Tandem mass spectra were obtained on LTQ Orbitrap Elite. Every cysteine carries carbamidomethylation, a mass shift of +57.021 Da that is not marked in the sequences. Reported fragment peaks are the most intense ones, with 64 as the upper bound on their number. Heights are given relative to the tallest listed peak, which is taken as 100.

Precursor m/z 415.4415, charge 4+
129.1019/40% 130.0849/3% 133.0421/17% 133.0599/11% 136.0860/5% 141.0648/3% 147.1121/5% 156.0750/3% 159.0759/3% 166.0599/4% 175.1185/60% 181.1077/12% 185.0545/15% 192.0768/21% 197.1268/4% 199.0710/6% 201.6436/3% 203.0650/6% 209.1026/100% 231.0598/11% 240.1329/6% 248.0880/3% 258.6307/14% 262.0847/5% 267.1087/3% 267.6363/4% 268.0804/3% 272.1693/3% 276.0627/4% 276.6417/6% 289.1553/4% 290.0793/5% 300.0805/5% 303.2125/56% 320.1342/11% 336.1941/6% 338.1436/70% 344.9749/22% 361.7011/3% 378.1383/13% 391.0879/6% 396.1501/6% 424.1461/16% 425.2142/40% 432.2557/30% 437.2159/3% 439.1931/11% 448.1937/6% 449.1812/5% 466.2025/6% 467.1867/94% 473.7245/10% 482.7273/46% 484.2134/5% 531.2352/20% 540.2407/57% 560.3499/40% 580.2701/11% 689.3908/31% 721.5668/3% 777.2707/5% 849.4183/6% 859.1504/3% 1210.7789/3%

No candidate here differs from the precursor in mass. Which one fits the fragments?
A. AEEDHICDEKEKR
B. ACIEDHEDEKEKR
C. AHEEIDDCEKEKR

It's C: AHEEIDDCEKEKR.

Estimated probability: 0.99
Identified fragments: immonium C(cam) (133.0421); y1 (175.1185); a2 (181.1077); DD-CO internal (203.0650); b2 (209.1026); DD internal (231.0598); CE-CO internal (262.0847); HE internal (267.1087); DC internal (276.0627); CE internal (290.0793); y2 (303.2125); b3-H2O (320.1342); y5-H2O²⁺ (336.1941); b3 (338.1436); HEE-H2O internal (378.1383); DDC internal (391.0879); HEE internal (396.1501); y6²⁺ (425.2142); y3 (432.2557); a4 (439.1931); b4 (467.1867); y7-H2O²⁺ (473.7245); y7²⁺ (482.7273); y11³⁺ (484.2134); y8-H2O²⁺ (531.2352); y8²⁺ (540.2407); y4 (560.3499); b5 (580.2701); y5 (689.3908); y6 (849.4183)